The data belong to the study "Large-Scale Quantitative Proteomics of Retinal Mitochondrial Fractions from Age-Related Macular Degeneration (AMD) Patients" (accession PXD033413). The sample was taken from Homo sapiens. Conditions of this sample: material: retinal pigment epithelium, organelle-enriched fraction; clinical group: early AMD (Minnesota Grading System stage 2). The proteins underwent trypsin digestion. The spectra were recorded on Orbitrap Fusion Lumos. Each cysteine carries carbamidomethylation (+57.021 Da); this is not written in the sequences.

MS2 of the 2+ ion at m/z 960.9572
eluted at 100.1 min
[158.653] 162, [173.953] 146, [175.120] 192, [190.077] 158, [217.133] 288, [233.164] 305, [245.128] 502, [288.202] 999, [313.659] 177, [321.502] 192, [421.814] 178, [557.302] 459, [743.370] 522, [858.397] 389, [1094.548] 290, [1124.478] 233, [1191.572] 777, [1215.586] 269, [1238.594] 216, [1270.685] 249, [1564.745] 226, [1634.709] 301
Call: PFIGEGEPHVDGEPGDLR
Probability correct: 0.90
Modified residues: none
Calculated monoisotopic mass: 1919.9014 Da
Protein match: DnaJ homolog subfamily B member 11 (DNAJB11, Q9UBS4)
Position in protein: 223-240
Taxon: Homo sapiens
Measured neutral mass: 1919.900 Da
Cleavage: one end was not made by the enzyme
Order taken from the database: P1-F2, I3-E7, P8-V10, G12-E13, P14-D16
Labelled peaks: y1 175.12; a2 217.13; b2 245.13; y2 288.20; y5 557.30; y7 743.37; y8 858.40; y11 1191.57